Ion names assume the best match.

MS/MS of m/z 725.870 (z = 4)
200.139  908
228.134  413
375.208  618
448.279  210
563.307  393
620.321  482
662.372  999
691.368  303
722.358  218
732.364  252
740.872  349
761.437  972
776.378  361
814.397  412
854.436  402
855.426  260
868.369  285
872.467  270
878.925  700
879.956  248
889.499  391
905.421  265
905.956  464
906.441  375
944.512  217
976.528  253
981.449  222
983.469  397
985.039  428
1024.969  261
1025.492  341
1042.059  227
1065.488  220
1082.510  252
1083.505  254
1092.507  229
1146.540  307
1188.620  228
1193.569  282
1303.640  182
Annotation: 200.14 [a_2+] | 228.13 [b_2+] | 448.28 [y_4+] | 563.31 [y_5+] | 662.37 [y_6+] | 761.44 [y_7+] | 872.47 [y_8-NH3+] | 889.50 [y_8+] | 976.53 [y_18-NH3++] | 985.04 [y_18++] | 1042.06 [y_19++] | 1188.62 [y_11+] | 1303.64 [y_12+]
Peptide: NLSSDEATNPISRVLN(deam)GNQQVVDTSLK 85%
Formula: C120H202N36O47 | Theoretical neutral mass: 2899.4523 Da | Protein: FMR1-interacting protein NUFIP2 (NUFIP2, Q7Z417) | Residues: 110-136 | Protein's organism: Homo sapiens | Observed mass: 2899.451 Da

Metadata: Material from Homo sapiens was analysed. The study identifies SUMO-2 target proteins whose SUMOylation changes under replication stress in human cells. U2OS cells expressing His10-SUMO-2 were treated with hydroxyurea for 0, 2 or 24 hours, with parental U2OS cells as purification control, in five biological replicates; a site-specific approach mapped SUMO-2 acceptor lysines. Experimental condition: strain: U2OS; treatment: hydroxyurea; time: 2 h; extract: His10-SUMO-2 conjugate purification (denaturing). Peptides were generated by digestion with trypsin. The spectra were recorded with HCD fragmentation.